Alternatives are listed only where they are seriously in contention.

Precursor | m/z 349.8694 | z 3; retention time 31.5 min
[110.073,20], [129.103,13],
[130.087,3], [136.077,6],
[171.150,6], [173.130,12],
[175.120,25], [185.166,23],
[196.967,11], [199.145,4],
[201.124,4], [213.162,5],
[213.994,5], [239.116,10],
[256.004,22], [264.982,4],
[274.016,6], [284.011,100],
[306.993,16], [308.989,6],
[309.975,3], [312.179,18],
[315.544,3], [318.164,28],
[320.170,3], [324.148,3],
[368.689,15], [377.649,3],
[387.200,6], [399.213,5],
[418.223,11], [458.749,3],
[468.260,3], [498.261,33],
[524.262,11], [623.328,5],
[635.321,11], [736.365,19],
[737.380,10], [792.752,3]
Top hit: IVVTHWHR
Probability correct: 0.99
Other possibilities: none
Mods: none
Elemental formula: C49H74N16O10
Theoretical neutral mass: 1046.5774 Da
Mass error: +8.6 ppm
Explained intensity: 52%
Source protein: Endoribonuclease LACTB2 (LACTB2, Q53H82)
Protein positions: 73-80
Taxon: Homo sapiens
Precursor neutral mass: 1046.586 Da
Order not shown by the fragments: I1-V2
Assigned peaks: 175.120 -> y1, 312.179 -> y2, 498.261 -> y3, 635.321 -> y4, 318.164 -> y4^2, 736.365 -> y5, 368.689 -> y5^2, 418.223 -> y6^2, 213.162 -> b2, 458.749 -> y7-H2O^2, 185.166 -> a2, 171.150 -> internal VV-CO, 173.130 -> internal VT-CO, 199.145 -> internal VV, 201.124 -> internal VT, 239.116 -> internal TH, 324.148 -> internal HW, 524.262 -> internal VTHW, 110.073 -> H immonium

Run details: Species sampled: Homo sapiens. Fragmentation type: HCD.